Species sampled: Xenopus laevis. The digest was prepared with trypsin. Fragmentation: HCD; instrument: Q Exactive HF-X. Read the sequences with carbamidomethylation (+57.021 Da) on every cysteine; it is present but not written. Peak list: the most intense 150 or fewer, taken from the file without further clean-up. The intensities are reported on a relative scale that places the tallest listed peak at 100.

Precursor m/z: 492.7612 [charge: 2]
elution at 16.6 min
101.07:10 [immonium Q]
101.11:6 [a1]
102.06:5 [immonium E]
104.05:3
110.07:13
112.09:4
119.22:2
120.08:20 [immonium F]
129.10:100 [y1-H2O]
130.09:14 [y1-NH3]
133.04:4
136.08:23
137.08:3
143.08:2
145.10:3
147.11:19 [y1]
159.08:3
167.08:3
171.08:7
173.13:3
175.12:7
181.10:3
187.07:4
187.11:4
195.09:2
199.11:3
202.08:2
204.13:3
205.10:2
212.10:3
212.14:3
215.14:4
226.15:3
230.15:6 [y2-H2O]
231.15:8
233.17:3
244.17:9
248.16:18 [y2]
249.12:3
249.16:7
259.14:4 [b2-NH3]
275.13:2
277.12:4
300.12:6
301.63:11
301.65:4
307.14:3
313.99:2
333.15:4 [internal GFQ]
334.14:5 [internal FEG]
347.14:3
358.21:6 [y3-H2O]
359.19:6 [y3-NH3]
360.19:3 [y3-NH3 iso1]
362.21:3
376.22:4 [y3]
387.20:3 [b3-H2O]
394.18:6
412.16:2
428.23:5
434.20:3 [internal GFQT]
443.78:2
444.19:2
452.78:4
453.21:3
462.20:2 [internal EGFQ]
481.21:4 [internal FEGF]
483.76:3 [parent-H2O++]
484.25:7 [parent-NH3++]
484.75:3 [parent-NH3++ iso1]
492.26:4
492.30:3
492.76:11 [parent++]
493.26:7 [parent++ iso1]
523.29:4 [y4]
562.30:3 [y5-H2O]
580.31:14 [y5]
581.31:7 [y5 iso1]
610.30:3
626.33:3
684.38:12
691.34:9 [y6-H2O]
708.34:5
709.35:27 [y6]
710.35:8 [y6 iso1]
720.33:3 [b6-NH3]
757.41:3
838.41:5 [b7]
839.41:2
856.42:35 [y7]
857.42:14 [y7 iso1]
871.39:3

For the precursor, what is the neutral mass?
983.508 Da, the result of (m/z minus 1.00728) times 2.

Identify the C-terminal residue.
K (lysine).

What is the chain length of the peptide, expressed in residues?
The peptide is 8 residues long.

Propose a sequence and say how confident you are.
KFEGFQTK
Reliability: 99%